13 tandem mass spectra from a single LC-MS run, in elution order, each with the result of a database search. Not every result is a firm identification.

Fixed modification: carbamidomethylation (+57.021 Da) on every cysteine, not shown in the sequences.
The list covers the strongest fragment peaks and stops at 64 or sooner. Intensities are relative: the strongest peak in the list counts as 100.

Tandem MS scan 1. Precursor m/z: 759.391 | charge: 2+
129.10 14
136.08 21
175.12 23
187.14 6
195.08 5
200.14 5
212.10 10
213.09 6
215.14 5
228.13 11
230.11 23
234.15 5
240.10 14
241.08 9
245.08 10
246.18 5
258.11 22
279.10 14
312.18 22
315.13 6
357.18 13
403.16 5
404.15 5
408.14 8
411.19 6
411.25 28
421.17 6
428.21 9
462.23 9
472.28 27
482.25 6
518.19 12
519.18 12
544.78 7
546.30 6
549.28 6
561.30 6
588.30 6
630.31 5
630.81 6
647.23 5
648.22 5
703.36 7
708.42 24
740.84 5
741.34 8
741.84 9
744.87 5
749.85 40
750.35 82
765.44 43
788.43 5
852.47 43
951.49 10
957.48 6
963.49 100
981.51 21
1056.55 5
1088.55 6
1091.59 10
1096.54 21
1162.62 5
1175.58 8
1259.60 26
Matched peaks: 234.15: y2; 462.23: y4; 561.30: y5; 788.43: y7; 951.49: y8; 1088.55: y9; 544.78: y9^2+; 1175.58: y10; 588.30: y10^2+; 230.11: b3; 957.48: b9; 1056.55: b10; 129.10: y1-18; 212.10: b3-18; 549.28: b6-18; 136.08: Y immonium
Shortlist: {"GATLSHYNIVNNSK": "90%"}
Modifications: none
Backbone bonds with an ion: 8 of 13
Protein match: Medium-chain acyl-CoA ligase ACSF2, mitochondrial (Acsf2, G3HBE7)
Position in protein: 272-285
Probably co-isolated: QEYDESGPSIVHR [z=2] - 175.12: y1; 258.11: b2; 312.18: y2; 411.25: y3; 421.17: b3; 708.42: y6; 765.44: y7; 852.47: y8; 981.51: y9; 1096.54: y10; 1259.60: y11

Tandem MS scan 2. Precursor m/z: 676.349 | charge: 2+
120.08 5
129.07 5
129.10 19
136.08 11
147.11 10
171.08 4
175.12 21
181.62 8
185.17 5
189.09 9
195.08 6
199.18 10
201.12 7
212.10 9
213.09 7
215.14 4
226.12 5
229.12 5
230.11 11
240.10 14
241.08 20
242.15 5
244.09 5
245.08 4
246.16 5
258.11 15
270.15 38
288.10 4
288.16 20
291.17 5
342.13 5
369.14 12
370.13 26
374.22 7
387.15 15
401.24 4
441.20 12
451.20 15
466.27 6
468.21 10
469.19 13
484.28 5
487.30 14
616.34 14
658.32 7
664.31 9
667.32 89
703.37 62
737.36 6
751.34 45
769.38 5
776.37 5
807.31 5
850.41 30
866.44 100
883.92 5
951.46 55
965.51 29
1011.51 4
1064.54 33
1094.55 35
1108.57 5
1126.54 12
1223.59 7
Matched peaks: 147.11: y1; 291.17: y3; 451.20: y4; 664.31: y6; 751.34: y7; 850.41: y8; 951.46: y9; 1064.54: y10; 189.09: b2; 288.16: b3; 401.24: b4; 129.10: y1-18; 171.08: b2-18; 270.15: b3-18; 484.28: b5-18
Shortlist: {"TSVLTVSNVCGSK": "99%"}
Modifications: only the fixed ones
Backbone bonds with an ion: 9 of 12

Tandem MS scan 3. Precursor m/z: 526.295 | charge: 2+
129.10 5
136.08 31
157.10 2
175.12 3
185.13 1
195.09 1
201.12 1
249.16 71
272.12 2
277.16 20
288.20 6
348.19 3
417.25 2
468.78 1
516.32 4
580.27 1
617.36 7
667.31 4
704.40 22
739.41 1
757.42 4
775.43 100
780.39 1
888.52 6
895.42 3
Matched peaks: 175.12: y1; 288.20: y2; 417.25: y3; 516.32: y4; 617.36: y5; 704.40: y6; 775.43: y7; 888.52: y8; 277.16: b2; 348.19: b3; 757.42: y7-18; 249.16: a2; 185.13: int IA; 201.12: int TV; 136.08: Y immonium
Shortlist: {"YIASTVELR": "99%"}
Modifications: none
Backbone bonds with an ion: 8 of 8
Probably co-isolated: GVDLSGNDFK [z=2] - 157.10: b2; 272.12: b3; 580.27: y5; 667.31: y6; 780.39: y7; 895.42: y8

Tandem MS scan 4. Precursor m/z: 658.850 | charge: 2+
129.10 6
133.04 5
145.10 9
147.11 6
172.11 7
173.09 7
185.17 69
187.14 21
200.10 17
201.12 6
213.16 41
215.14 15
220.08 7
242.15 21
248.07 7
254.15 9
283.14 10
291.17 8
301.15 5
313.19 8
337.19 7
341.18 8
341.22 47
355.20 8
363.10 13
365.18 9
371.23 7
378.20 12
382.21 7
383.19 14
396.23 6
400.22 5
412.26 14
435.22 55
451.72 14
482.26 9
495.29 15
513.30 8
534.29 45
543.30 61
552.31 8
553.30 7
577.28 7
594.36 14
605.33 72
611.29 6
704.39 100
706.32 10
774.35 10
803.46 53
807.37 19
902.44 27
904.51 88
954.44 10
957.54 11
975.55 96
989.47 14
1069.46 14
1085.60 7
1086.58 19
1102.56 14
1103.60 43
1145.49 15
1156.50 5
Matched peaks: 147.11: y1; 902.44: y9; 451.72: y9^2+; 989.47: y10; 1102.56: y11; 215.14: b2; 129.10: y1-18; 187.14: a2; 133.04: C(cam) immonium
Shortlist: {"TILSPSGSCGPIK": "90%"}
Modifications: only the fixed ones
Backbone bonds with an ion: 4 of 12
Probably co-isolated: VLQATVVAVGSGSK [z=2] - 213.16: b2; 291.17: y3; 341.22: b3; 378.20: y4; 412.26: b4; 435.22: y5; 513.30: b5; 534.29: y6; 605.33: y7; 704.39: y8; 803.46: y9; 904.51: y10; 975.55: y11; 1103.60: y12

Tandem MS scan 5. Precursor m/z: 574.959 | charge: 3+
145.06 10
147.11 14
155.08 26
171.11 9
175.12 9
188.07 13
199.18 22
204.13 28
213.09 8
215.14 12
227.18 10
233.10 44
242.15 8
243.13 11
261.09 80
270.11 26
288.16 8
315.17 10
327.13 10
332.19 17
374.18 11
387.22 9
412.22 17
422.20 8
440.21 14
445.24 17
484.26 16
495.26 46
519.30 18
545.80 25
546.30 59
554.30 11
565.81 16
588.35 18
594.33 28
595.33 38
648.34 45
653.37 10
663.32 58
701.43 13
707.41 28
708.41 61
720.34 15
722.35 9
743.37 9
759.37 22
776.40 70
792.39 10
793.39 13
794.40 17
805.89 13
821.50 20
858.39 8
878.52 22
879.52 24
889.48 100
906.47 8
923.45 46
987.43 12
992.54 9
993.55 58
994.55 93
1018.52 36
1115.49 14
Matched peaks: 175.12: y1; 484.26: y4; 743.37: y6; 858.39: y7; 987.43: y8; 1115.49: y9; 663.32: y11^2+; 720.34: y12^2+; 171.11: b2
Shortlist: {"LGLNPLQEDCVATHR": "90%"}
Modifications: only the fixed ones
Backbone bonds with an ion: 9 of 14
Probably co-isolated: MELQEMQLK [z=2] - 147.11: y1; 261.09: b2; 374.18: b3; 519.30: y4; 648.34: y5; 776.40: y6; 889.48: y7; 1018.52: y8

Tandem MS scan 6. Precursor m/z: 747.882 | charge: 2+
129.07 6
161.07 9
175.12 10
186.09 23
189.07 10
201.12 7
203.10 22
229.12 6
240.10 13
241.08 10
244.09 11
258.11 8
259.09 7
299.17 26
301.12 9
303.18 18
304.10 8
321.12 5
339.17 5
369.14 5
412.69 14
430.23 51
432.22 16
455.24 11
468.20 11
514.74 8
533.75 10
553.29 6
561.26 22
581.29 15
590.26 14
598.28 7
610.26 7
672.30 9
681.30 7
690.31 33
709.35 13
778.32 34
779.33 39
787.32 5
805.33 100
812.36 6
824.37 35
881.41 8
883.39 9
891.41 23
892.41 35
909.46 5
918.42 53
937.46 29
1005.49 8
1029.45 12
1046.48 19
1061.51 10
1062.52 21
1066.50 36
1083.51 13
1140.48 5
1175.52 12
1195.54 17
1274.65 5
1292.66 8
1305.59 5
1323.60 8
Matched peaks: 203.10: y2; 812.36: y8; 883.39: y9; 1083.51: y11; 186.09: b2; 299.17: b3; 1292.66: b13; 1274.65: b13-18
Shortlist: {"ANLLSLAADQHSAPS": "90%"}
Modifications: none
Backbone bonds with an ion: 6 of 14
Probably co-isolated: GMDQGLLGMCPGEK [z=2] - 189.07: b2; 304.10: b3; 430.23: y4; 590.26: y5; 778.32: y7; 891.41: y8; 1061.51: y10

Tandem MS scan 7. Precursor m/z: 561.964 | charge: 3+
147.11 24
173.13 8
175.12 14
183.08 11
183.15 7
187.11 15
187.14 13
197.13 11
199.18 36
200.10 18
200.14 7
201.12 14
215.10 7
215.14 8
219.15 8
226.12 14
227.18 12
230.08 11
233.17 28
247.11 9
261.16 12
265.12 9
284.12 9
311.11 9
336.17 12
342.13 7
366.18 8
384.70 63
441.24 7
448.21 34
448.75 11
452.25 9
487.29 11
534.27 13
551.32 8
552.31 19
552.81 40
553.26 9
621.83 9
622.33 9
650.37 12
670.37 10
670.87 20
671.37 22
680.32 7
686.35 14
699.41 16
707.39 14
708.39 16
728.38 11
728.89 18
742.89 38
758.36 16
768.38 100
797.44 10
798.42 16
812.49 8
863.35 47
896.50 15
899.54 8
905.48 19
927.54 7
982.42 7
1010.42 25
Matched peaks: 147.11: y1; 905.48: y8; 621.83: y11^2+; 686.35: y12^2+; 742.89: y13^2+; 200.10: b2; 183.08: b2-17; 622.33: y11^2+ isotope
Shortlist: {"AQLETHVGQLMESLK": "90%"}
Modifications: none
Backbone bonds with an ion: 5 of 14
Protein match: Golgin subfamily A member 2 isoform X2 (Golga2, A0A9J7G9E8)
Position in protein: 405-419

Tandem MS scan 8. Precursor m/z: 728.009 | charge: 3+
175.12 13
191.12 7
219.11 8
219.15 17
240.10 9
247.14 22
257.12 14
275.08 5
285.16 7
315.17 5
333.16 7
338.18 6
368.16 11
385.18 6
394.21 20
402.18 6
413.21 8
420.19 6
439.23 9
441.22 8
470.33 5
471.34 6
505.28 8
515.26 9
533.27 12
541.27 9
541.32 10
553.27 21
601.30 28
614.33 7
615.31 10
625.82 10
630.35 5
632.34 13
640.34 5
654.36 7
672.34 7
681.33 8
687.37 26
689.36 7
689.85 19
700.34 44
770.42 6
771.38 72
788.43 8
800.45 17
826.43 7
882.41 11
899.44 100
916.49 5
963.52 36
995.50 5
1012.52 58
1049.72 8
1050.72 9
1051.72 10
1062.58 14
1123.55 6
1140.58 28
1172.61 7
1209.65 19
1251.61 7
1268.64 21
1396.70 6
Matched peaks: 601.30: y5
Shortlist: {"AAGYDLYSAYEYTIPPMEK": "60%"}
Probably co-isolated: FANSLVGVQQQLQAFNTYR [z=3] - 175.12: y1; 219.11: b2; 333.16: b3; 338.18: y2; 420.19: b4; 439.23: y3; 533.27: b5; 553.27: y4; 632.34: b6; 689.36: b7; 700.34: y5; 771.38: y6; 788.43: b8; 899.44: y7; 916.49: b9; 1012.52: y8; 1140.58: y9; 1172.61: b11; 1268.64: y10; 1396.70: y11

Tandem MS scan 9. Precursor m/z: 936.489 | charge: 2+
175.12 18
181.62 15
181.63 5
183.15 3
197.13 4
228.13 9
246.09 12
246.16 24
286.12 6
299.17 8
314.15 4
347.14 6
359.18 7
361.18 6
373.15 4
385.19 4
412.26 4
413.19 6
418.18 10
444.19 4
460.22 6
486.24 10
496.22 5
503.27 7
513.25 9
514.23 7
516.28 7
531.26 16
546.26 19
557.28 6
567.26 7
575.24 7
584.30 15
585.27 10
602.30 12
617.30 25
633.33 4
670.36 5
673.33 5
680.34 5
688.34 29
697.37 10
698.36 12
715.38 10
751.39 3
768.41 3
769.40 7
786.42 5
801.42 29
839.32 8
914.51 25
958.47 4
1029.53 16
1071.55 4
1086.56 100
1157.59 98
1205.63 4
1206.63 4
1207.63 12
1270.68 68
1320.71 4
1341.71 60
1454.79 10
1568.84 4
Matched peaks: 175.12: y1; 246.16: y2; 361.18: y3; 546.26: y5; 617.30: y6; 688.34: y7; 801.42: y8; 914.51: y9; 1029.53: y10; 1086.56: y11; 1157.59: y12; 1270.68: y13; 1341.71: y14; 1454.79: y15; 1568.84: y16; 418.18: b4; 531.26: b5; 602.30: b6; 715.38: b7; 786.42: b8; 958.47: b10; 1071.55: b11; 286.12: b3-18; 513.25: b5-18; 514.23: b5-17; 585.27: b6-17; 697.37: b7-18; 698.36: b7-17; 768.41: b8-18; 769.40: b8-17; 503.27: a5; 228.13: int NL; 246.09: int MN; 299.17: int NLA; 347.14: int TMN; 359.18: int MNL; 412.26: int NLAL; 460.22: int TMNL
Shortlist: {"ATMNLALAGDILAAGQDAR": "99%"}
Modifications: none
Backbone bonds with an ion: 15 of 18
Protein match: Prolactin regulatory element-binding protein (Preb, G3GXS8)
Position in protein: 71-89

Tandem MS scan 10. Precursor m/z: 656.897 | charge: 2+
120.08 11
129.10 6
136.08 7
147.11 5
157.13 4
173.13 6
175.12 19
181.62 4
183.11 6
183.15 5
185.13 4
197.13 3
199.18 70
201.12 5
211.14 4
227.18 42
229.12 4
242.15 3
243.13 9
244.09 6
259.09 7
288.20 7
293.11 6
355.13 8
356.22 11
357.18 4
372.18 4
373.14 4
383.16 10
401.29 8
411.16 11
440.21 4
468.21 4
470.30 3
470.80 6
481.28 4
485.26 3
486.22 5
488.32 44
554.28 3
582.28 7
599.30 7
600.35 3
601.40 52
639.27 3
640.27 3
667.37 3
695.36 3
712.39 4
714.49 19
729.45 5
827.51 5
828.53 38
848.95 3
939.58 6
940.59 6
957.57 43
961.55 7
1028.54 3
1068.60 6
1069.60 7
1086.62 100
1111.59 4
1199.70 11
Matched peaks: 175.12: y1; 288.20: y2; 401.29: y3; 488.32: y4; 601.40: y5; 714.49: y6; 828.53: y7; 957.57: y8; 1086.62: y9; 1199.70: y10; 600.35: y10^2+; 227.18: b2; 356.22: b3; 485.26: b4; 599.30: b5; 712.39: b6; 1068.60: y9-18; 1069.60: y9-17; 582.28: b5-17; 695.36: b6-17; 199.18: a2; 173.13: int LS-28; 183.11: int LS-18; 201.12: int LS; 243.13: int LE; 244.09: int EN; 259.09: int EE; 355.13: int EEN-18; 357.18: int ENL; 372.18: int LEE; 373.14: int EEN; 486.22: int LEEN
Shortlist: {"LLEENLLSLIR": "99%"}
Modifications: none
Backbone bonds with an ion: 10 of 10
Protein match: Nesprin-3 (Syne3, G3HZ73)
Position in protein: 741-751

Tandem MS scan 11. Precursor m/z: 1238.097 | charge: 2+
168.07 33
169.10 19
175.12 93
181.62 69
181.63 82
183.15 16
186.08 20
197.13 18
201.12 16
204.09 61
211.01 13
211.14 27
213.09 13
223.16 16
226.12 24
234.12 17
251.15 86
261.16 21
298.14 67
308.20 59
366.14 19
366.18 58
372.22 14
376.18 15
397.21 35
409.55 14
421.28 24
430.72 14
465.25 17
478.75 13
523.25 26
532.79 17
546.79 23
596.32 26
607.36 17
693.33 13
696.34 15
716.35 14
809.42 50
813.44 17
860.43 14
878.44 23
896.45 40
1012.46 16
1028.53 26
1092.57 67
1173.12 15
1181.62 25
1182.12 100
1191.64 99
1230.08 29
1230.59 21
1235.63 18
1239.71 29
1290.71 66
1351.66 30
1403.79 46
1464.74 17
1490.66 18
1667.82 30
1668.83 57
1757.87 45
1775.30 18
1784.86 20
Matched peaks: 175.12: y1; 607.36: y5; 1235.63: y10; 1667.82: y14; 251.15: b2; 366.18: b3; 465.25: b4; 693.33: b6; 1012.46: b9; 223.16: a2; 1668.83: y14 isotope
Shortlist: {"LHDVNNDGFLDEQELEALFTR": "90%"}
Modifications: none
Backbone bonds with an ion: 9 of 20

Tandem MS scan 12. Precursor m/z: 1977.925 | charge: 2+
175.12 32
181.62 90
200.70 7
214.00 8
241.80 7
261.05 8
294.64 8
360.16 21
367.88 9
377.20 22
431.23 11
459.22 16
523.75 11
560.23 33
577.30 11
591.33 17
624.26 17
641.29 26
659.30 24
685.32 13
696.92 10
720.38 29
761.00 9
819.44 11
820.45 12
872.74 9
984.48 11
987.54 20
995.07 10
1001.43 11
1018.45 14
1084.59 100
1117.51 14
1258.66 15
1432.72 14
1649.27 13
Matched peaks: 377.20: y3; 591.33: y5; 720.38: y6; 819.44: y7; 987.54: y9; 1084.59: y10; 1258.66: y12; 1432.72: y14; 560.23: b5; 659.30: b6; 1018.45: b9; 1117.51: b10; 641.29: b6-18; 360.16: int PFD; 459.22: int VPFD; 685.32: int PFDVPE
Shortlist: {"TSNQEVPFDVPELWFEDDSSSLSSSSPPAVETITEK": "90%"}
Modifications: none
Backbone bonds with an ion: 12 of 35
Protein match: Leucine-rich PPR motif-containing protein, mitochondrial (Lrpprc, G3GV47)
Position in protein: 1001-1036

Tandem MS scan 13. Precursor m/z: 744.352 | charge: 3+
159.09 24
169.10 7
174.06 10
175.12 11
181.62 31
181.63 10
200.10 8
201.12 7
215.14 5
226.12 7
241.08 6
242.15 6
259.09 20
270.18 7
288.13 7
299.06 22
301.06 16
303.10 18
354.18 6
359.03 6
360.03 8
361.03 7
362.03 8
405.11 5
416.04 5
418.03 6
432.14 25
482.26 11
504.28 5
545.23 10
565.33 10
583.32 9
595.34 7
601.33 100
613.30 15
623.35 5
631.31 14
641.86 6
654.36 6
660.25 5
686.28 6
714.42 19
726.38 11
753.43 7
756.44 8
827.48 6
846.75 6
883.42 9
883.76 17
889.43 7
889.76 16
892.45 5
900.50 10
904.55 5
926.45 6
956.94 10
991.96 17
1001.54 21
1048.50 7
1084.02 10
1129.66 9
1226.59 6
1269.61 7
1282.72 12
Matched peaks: 504.28: y5; 601.33: y6; 714.42: y7; 900.50: y8; 1001.54: y9; 1282.72: y12; 641.86: y12^2+; 174.06: b1; 303.10: b2; 432.14: b3; 545.23: b4; 660.25: b5; 583.32: y6-18; 405.11: int DCE; 159.09: W immonium
Shortlist: {"(+42.01)-MEELDCEPAITWIPGVNSK": "99%"}
Modifications: acetylation on the N-terminus
Backbone bonds with an ion: 11 of 18

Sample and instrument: Sampled organism(s): Cricetulus griseus. Cells treated briefly with cycloheximide, pelleted, RIPA lysis with sonication, semi-automated SP3 tryptic digestion; nano-LC C18 (50 cm PepMap) 140 min gradient, Orbitrap Eclipse positive-mode DDA with HCD, Orbitrap MS2. Experimental condition: strain: CHO-K1GS (non-antibody producing); material: cell pellet; medium: CD FortiCHO with 4 mM L-glutamine; treatment: cycloheximide before harvest; dose: 100 µg/ml for 5 min; time: 96 h (exponential phase). Proteins were digested with trypsin. MS/MS on Orbitrap Eclipse, fragmentation by HCD.